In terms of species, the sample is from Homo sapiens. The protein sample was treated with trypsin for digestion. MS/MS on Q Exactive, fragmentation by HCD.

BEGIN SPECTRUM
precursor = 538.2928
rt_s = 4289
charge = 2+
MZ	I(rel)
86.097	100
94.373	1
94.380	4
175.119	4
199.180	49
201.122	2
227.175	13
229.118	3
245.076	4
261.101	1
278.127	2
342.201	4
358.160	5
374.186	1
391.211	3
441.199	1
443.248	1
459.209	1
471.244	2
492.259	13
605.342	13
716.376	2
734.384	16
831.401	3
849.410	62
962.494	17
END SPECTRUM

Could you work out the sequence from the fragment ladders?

The uncharged mass of the precursor at m/z 538.2928 (2+) is 1074.571 Da.

From the C-terminus, the y series, with water plus one proton (19.018) as its origin:
y1 175.119: +156.101 = R
y2 278.127: +103.008 = C
y3 391.211: +113.084 = L/I
y4 492.259: +101.048 = T
y5 605.342: +113.083 = L/I
y6 734.384: +129.042 = E
y7 849.410: +115.026 = D
y8 962.494: +113.084 = L/I
From the final y ion to the whole peptide (MH+): 113.08 = L/I

The b series is read from the N-terminus and starts from a proton (1.007):
b2 227.175: +226.168 = tentatively L/I + L/I
b3 342.201: +115.026 = D
b4 471.244: +129.043 = E

Peptide match ILDELTLCR; calc. mass 1074.574 Da. The masses do not tell L from I, so that choice is not read from the ladders.

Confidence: secure
Annotated peaks: 86.097 is immonium L/I; 175.119 is y1; 199.180 is a2; 201.122 is internal LD-CO; 227.175 is b2; 229.118 is internal LD; 245.076 is internal DE; 261.101 is y2-NH3; 278.127 is y2; 342.201 is b3; 358.160 is internal LDE; 374.186 is y3-NH3; 391.211 is y3; 443.248 is a4; 459.209 is internal DELT; 471.244 is b4; 492.259 is y4; 605.342 is y5; 716.376 is y6-H2O; 734.384 is y6; 831.401 is y7-H2O; 849.410 is y7; 962.494 is y8